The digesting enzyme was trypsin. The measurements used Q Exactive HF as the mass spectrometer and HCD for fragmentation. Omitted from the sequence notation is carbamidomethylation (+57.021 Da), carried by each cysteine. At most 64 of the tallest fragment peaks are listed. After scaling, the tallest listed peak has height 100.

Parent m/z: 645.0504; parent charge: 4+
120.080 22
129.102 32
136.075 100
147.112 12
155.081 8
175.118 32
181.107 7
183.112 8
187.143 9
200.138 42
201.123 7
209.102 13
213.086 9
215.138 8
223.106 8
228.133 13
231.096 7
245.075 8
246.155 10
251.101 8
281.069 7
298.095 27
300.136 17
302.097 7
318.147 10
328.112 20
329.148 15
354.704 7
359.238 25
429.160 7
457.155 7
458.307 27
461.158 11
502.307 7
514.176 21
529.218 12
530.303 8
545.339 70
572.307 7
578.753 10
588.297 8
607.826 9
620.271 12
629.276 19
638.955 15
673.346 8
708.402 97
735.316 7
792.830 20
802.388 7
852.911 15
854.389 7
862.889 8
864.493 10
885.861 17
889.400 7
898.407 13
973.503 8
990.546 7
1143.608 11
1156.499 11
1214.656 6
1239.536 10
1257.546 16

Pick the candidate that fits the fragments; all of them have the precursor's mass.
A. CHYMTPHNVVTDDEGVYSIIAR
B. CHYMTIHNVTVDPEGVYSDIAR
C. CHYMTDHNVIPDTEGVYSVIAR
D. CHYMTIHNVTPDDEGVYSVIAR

The answer is D. The matched b and y ions number 7 for A, 10 for B, 12 for C and 18 for D.

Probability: 99%
Explained peaks:
175.118,y1
246.155,y2
359.238,y3
458.307,y4
545.339,y5
708.402,y6
354.704,y6^2+
864.493,y8
298.095,b2
461.158,b3
529.218,b8^2+
1156.499,b9
578.753,b9^2+
1257.546,b10
629.276,b10^2+
735.316,b12^2+
792.830,b13^2+
885.861,b15^2+
1239.536,b10-H2O
620.271,b10-H2O^2+
183.112,int VT-H2O
187.143,int TI-CO
201.123,int VT
213.086,int PD
215.138,int TI
223.106,int YS-CO
245.075,int DE
251.101,int YS
302.097,int DEG
328.112,int PDD
429.160,int TPDD
457.155,int PDDE
514.176,int PDDEG
136.075,Imm-Y